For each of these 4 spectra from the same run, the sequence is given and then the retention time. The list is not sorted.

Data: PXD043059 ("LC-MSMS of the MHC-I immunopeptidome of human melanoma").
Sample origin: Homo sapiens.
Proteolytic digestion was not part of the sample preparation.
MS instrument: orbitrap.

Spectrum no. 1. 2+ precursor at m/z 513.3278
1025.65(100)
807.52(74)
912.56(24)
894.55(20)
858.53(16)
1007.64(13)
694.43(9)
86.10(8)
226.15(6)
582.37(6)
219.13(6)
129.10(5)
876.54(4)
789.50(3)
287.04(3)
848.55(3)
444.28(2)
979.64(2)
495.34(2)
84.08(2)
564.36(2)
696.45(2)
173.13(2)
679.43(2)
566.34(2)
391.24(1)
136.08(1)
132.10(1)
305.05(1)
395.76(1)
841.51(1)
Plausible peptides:
  LPRKSPKSL, probability 99%
Identified fragments:
132.10	y1
219.13	y2
444.28	y4
912.56	y8
495.34	b4
582.37	b5
679.43	b6
807.52	b7
894.55	b8
564.36	b5-18
876.54	b8-18
1025.65	precursor
226.15	internal PK
566.34	internal PRKSP
694.43	internal PRKSPK
84.08	immonium K-17
86.10	immonium L/I
Retention time: 26.0 min

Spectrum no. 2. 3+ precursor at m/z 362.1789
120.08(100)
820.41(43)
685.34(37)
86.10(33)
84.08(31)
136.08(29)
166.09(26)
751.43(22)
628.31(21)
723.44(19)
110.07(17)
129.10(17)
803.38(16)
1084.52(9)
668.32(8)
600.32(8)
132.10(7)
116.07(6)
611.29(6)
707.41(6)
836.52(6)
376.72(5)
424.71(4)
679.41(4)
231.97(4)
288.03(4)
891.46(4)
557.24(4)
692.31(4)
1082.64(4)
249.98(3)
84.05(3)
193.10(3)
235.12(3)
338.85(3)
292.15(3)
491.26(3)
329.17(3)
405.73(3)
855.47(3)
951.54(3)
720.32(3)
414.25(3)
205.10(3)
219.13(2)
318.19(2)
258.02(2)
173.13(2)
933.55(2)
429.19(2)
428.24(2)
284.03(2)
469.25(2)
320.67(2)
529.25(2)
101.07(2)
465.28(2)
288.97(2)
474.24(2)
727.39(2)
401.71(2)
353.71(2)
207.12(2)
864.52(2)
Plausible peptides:
  KYQAHGYAF, probability 99%
Identified fragments:
166.09	y1
491.26	b4
685.34	b6
424.71	b7^2
474.24	b4-17
611.29	b5-17
668.32	b6-17
1084.52	precursor
429.19	internal AHGY
84.05	immonium Q-17
84.08	immonium K-17
101.07	immonium Q
110.07	immonium H
120.08	immonium F
136.08	immonium Y
Retention time: 45.5 min

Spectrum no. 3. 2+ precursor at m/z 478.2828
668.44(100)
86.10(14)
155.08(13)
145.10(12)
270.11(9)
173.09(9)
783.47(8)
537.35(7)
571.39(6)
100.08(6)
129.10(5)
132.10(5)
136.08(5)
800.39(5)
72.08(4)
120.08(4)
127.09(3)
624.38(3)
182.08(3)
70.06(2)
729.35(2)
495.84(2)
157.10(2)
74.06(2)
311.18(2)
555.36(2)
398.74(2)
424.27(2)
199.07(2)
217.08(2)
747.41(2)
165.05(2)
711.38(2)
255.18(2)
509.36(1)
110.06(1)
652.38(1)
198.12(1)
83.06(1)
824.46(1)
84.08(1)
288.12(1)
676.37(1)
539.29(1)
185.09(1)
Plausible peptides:
  ATDPGRLLL, probability 99%
Identified fragments:
132.10	y1
571.39	y5
668.44	y6
783.47	y7
173.09	b2
288.12	b3
711.38	b7
824.46	b8
155.08	b2-18
270.11	b3-18
145.10	a2
199.07	internal TD-18
217.08	internal TD
311.18	internal PGR
424.27	internal PGRL
537.35	internal PGRLL
74.06	immonium T
86.10	immonium L/I
Retention time: 74.9 min

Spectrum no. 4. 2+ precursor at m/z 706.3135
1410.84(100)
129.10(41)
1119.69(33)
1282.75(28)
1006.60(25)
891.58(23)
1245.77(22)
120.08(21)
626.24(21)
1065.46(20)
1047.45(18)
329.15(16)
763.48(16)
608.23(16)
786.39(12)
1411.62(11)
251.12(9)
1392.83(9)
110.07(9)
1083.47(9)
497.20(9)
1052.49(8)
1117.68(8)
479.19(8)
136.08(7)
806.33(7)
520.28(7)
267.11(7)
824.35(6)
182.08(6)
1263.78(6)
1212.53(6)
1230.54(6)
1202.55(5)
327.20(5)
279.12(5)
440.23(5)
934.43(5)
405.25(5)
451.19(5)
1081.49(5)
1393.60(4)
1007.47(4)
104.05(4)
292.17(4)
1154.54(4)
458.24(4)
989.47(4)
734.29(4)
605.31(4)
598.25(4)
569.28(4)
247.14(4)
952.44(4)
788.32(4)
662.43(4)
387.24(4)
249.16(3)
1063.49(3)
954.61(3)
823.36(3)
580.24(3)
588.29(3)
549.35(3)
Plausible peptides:
  ETEHEPTKMFY, probability 99%
Identified fragments:
182.08	y1
329.15	y2
588.29	y4
786.39	y6
1052.49	y8
497.20	b4
626.24	b5
824.35	b7
952.44	b8
1083.47	b9
1230.54	b10
479.19	b4-18
608.23	b5-18
806.33	b7-18
934.43	b8-18
1065.46	b9-18
1212.53	b10-18
598.25	a5
1202.55	a10
1411.62	precursor
327.20	internal PTK
458.24	internal PTKM
605.31	internal PTKMF
104.05	immonium M
110.07	immonium H
120.08	immonium F
136.08	immonium Y
Retention time: 53.5 min